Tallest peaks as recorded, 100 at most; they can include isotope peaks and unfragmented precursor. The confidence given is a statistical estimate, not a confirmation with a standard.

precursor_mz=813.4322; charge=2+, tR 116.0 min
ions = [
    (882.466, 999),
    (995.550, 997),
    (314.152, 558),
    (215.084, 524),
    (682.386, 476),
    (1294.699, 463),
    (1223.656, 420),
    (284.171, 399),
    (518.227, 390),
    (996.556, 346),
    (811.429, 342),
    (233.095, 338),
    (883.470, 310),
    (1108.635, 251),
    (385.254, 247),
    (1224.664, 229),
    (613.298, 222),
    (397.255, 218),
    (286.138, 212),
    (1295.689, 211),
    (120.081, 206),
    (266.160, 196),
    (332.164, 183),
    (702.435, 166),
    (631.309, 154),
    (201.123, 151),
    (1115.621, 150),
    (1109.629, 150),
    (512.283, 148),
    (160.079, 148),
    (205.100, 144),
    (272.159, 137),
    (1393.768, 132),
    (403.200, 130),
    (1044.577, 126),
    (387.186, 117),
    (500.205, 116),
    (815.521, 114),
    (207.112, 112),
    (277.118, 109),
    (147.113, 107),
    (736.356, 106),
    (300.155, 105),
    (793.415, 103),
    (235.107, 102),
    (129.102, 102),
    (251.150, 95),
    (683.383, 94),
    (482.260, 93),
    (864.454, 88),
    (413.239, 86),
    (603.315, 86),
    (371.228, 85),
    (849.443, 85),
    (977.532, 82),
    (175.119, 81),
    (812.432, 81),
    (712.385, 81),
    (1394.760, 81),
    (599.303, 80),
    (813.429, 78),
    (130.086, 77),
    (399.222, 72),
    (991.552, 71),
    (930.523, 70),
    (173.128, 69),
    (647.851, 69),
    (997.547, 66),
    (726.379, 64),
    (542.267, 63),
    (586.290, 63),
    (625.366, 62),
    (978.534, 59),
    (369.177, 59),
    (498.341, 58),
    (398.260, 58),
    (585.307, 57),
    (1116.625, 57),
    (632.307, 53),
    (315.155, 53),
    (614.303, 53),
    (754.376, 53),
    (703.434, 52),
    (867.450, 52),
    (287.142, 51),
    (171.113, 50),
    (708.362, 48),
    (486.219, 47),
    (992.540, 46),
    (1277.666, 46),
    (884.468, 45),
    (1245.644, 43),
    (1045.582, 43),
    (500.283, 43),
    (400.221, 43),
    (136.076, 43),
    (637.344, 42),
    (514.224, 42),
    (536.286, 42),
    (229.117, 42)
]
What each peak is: [(147.113, "y1 +K"), (284.171, "y2 +H"), (397.255, "y3 +I"), (512.283, "y4 +D"), (625.366, "y5 +L"), (682.386, "y6 +G"), (811.429, "y7 +E"), (882.466, "y8 +A"), (995.550, "y9 +I"), (1108.635, "y10 +I"), (1223.656, "y11 +D"), (1294.699, "y12 +A"), (647.851, "y12++"), (1393.768, "y13 +V"), (233.095, "b2 +MT"), (332.164, "b3 +V"), (403.200, "b4 +A"), (518.227, "b5 +D"), (631.309, "b6 +I"), (129.102, "y1-H2O"), (130.086, "y1-NH3"), (266.160, "y2-H2O"), (793.415, "y7-H2O"), (864.454, "y8-H2O"), (977.532, "y9-H2O"), (1277.666, "y12-NH3"), (215.084, "b2-H2O"), (314.152, "b3-H2O"), (613.298, "b6-H2O"), (726.379, "b7-H2O"), (205.100, "a2"), (603.315, "a6"), (813.429, "prec++"), (171.113, "int(VA)"), (173.128, "int(TV-CO)"), (201.123, "int(TV)"), (229.117, "int(DI)"), (251.150, "int(IH)"), (272.159, "int(TVA)"), (286.138, "int(VAD)"), (300.155, "int(ADI)"), (387.186, "int(TVAD)"), (399.222, "int(VADI)"), (413.239, "int(ADII)"), (287.142, "int(VAD) isotope"), (315.155, "b3-H2O isotope"), (398.260, "y3 isotope"), (614.303, "b6-H2O isotope"), (632.307, "b6 isotope"), (683.383, "y6 isotope"), (812.432, "y7 isotope"), (883.470, "y8 isotope"), (884.468, "y8 2nd isotope"), (978.534, "y9-H2O isotope"), (996.556, "y9 isotope"), (1109.629, "y10 isotope"), (1224.664, "y11 isotope"), (1394.760, "y13 isotope")]
Assignment: MTVADIIAEGLDIHK, 0.99
Mass error: +0.2 ppm; Matched intensity: 76%; Protein match: Oligopeptide ABC transporter ATP-binding protein (BATR1942_03370, A0ABN3Z9S8); Protein positions: 104-118; Observed mass: 1624.850 Da; Order not fixed by the main ion series: M1-T2
Probably mixed in: SFFEANDIGFIPLR (2+), giving y1 175.119, b2 235.107, y3 385.254, y4 498.341, y9 1044.577, y10 1115.621

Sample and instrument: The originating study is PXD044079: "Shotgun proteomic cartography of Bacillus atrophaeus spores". The sample derives from Bacillus atrophaeus ATCC 9372. Conditions of this sample: strain: ATCC 9372; material: spores; extract: SDS-PAGE single band, trypsin digest. The protease here was trypsin. These spectra were measured on Q Exactive HF.